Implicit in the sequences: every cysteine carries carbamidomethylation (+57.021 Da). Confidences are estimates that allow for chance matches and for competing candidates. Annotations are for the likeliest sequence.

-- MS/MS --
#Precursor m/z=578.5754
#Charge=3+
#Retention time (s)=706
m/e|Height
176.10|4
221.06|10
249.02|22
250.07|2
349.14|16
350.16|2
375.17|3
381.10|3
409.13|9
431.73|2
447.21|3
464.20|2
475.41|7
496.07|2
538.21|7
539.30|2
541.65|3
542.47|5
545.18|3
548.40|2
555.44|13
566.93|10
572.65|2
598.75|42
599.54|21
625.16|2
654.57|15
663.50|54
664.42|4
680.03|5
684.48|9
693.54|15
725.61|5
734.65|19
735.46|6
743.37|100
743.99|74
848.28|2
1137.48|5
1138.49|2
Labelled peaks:
| m/z | ion |
|---|---|
| 349.14 | y3 +SSR |
| 464.20 | y4 +D |
| 431.73 | y7(2+) +IRE |
| 475.41 | y8(2+) +S |
| 555.44 | y9(2+) +C |
| 598.75 | y10(2+) +S |
| 663.50 | y11(2+) +E |
| 743.37 | y12(2+) +C |
| 496.07 | y12(3+) |
| 541.65 | y13(3+) +H |
| 249.02 | b2 +[-17.0265]-QH |
| 409.13 | b3 +C |
| 538.21 | b4 +E |
| 625.16 | b5 +S |
| 693.54 | b11(2+) |
| 447.21 | y4-17 |
| 684.48 | b11-18(2+) |
| 221.06 | a2 |
| 381.10 | a3 |
| 654.57 | y11-18(2+) or y11-17(2+) |
| 734.65 | y12-18(2+) or y12-17(2+) |
| 350.16 | y3 13C |
| 539.30 | b4 13C |
Proposed sequence: [-17.0265]-QHCESCSIREDSSR
Chance of being right: 99%
Modified residues: cyclisation to pyroglutamate on the N-terminus
Molecular formula: C65H104N24O28S2
Precursor error: +8.7 ppm
Explained intensity: 70%
Bonds covered: 9 of 13
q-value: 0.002
Protein match: RNA-binding protein involved in heterochromatin assembly dri1 (dri1, O13801)
Residues: 49-62
Precursor neutral mass: 1732.704 Da

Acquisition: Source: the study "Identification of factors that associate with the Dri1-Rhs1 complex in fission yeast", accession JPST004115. Organism(s): Schizosaccharomyces pombe. Conditions of this sample: treatment: Dri1-Rhs1 complex pull-down. The proteins were cleaved with trypsin. Acquired on LTQ Orbitrap with CID. Fragment tolerance: 0.5 m/z.